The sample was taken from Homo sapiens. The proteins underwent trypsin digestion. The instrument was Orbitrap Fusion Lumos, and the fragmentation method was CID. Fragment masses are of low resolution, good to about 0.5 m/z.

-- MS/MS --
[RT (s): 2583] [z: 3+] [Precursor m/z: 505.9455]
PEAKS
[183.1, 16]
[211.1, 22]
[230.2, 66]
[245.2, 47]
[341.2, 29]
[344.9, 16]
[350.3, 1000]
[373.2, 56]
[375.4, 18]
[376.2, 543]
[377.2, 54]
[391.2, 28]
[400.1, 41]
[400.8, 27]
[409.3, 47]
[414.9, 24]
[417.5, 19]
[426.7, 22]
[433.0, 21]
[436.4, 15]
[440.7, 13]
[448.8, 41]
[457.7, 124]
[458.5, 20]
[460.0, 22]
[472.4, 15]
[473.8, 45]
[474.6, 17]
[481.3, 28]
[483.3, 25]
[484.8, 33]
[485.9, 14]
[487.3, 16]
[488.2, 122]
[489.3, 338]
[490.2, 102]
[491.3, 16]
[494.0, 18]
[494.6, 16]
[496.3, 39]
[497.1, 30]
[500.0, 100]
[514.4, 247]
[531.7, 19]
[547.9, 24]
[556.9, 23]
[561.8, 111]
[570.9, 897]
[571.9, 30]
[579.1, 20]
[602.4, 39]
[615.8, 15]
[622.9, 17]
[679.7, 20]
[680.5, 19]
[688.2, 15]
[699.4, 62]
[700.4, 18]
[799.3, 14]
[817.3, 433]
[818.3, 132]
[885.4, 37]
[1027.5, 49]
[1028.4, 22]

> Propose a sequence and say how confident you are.
REEGDTEPLLK[TMT6plex]
Estimated confidence: 0.99

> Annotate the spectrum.
y4++ (350.3) | b10++ (570.9) | y1 (376.2) | b7 (817.3) | y2 (489.3) | b9++ (514.4) | b7 13C (818.3) | b8++ (457.7) | b10-H2O++ (561.8) | y2 13C (490.2) | p-H2O+++ (500.0) | y4 (699.4) | y1 13C (377.2) | b7++ (409.3) | y2++ (245.2) | b7-H2O++ (400.1) | y3 (602.4) | y5++ (414.9) | y4 13C (700.4) | b6 (688.2)

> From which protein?
Capping protein-inhibiting regulator of actin dynamics (CRACD, Q6ZU35), residues 483 to 493.

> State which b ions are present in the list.
b6, b7, b8, b9 and b10.